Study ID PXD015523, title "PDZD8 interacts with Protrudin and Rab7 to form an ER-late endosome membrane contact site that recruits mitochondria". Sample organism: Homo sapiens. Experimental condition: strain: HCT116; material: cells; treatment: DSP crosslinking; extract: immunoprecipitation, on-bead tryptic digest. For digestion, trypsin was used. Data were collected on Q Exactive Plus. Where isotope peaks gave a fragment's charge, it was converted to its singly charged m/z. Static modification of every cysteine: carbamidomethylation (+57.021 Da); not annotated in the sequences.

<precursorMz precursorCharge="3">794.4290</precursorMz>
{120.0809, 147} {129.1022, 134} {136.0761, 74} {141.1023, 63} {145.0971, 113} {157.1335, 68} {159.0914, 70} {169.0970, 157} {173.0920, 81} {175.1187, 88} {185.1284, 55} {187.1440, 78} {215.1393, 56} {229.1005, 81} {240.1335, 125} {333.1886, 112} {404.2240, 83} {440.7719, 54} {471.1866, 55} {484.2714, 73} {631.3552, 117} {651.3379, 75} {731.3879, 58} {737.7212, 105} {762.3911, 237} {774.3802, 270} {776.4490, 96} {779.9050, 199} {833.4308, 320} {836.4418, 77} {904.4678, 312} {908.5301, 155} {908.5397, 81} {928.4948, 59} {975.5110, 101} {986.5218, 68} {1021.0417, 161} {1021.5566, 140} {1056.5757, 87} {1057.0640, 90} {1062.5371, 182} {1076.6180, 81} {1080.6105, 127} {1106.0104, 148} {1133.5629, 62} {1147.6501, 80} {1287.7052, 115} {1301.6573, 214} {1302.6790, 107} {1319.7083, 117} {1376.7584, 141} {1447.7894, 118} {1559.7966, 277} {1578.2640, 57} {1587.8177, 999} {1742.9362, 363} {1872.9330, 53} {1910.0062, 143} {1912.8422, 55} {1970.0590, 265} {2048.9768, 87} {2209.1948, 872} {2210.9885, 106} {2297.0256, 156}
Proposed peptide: TAPAANLASR[Methyl]IPAASAAAMNLASAR (85%)
Modifications: methylation on R10
Elemental formula: C100H173N33O32S
Explained intensity: 49%
From protein: Serine/arginine repetitive matrix protein 2 (SRRM2, Q9UQ35)
Position in protein: 2222-2246
Neutral mass: 2380.265 Da
Order not shown by the fragments: T1-A2, S9-R10, P12-A13, N20-L21, S23-A24
Ions assigned: 141.1023 -> AP-CO internal; 145.0971 -> a_2; 157.1335 -> LA-CO internal; 169.0970 -> AP internal; 173.0920 -> b_2; 175.1187 -> y_1; 185.1284 -> LA internal; 240.1335 -> APA internal; 333.1886 -> y_3; 404.2240 -> y_4; 484.2714 -> b_10^2+; 631.3552 -> y_6; 651.3379 -> y_14^2+; 762.3911 -> y_7; 833.4308 -> y_8; 836.4418 -> y_17^2+; 904.4678 -> y_9; 928.4948 -> y_19^2+; 975.5110 -> y_10; 1021.0417 -> y_21^2+; 1056.5757 -> y_22^2+; 1062.5371 -> y_11; 1080.6105 -> b_11; 1133.5629 -> y_12; 1301.6573 -> y_14; 1742.9362 -> y_18; 1970.0590 -> y_20; 2209.1948 -> y_23